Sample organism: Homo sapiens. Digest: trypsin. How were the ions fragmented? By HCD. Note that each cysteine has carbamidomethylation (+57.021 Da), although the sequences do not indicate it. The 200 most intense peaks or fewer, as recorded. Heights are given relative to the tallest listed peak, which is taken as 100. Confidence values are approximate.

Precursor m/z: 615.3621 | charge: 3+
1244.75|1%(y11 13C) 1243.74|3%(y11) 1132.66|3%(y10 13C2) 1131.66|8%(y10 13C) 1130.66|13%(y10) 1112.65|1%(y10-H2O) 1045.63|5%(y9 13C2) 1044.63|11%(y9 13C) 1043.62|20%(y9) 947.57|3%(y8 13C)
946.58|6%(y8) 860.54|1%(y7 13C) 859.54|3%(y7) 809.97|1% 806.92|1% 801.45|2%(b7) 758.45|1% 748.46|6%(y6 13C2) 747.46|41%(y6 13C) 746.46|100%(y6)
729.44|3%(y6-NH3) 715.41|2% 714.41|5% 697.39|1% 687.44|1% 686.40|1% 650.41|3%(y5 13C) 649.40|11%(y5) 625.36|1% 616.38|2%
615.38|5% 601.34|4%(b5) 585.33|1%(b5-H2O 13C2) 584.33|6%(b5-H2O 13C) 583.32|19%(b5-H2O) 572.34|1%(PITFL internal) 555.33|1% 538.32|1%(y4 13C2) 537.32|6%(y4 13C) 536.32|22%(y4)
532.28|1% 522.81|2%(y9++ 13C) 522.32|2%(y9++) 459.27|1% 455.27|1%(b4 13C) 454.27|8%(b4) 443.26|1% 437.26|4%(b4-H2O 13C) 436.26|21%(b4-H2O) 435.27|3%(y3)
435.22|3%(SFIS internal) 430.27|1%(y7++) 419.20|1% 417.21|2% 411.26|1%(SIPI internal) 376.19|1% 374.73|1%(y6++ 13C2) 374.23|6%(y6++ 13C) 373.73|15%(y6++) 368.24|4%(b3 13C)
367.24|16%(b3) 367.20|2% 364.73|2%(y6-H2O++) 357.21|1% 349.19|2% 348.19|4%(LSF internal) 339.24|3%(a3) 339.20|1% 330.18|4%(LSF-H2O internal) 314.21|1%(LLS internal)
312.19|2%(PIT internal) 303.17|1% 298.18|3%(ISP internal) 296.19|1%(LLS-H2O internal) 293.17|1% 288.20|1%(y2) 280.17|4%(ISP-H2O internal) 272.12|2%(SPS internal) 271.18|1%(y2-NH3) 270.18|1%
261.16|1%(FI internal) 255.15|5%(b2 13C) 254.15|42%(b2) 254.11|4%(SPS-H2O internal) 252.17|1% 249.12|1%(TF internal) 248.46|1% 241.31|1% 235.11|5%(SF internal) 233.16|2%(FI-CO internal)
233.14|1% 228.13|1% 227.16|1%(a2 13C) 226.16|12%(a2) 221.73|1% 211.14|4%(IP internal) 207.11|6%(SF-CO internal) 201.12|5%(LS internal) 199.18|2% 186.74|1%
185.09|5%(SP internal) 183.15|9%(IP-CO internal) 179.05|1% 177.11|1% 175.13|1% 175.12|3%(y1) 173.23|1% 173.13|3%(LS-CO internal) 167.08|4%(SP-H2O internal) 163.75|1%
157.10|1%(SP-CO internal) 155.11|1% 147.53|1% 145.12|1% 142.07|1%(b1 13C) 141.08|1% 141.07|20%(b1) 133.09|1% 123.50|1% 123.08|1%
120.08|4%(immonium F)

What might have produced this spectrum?
(+43.01)-PLLSFISPSIPITFLR - very strong

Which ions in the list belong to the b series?
b1, b2, b3, b4, b5 and b7.

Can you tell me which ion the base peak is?
m/z 746.46 is identified as y6, representing the last 6 residues (PITFLR), charge 1+.

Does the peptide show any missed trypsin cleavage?
Zero.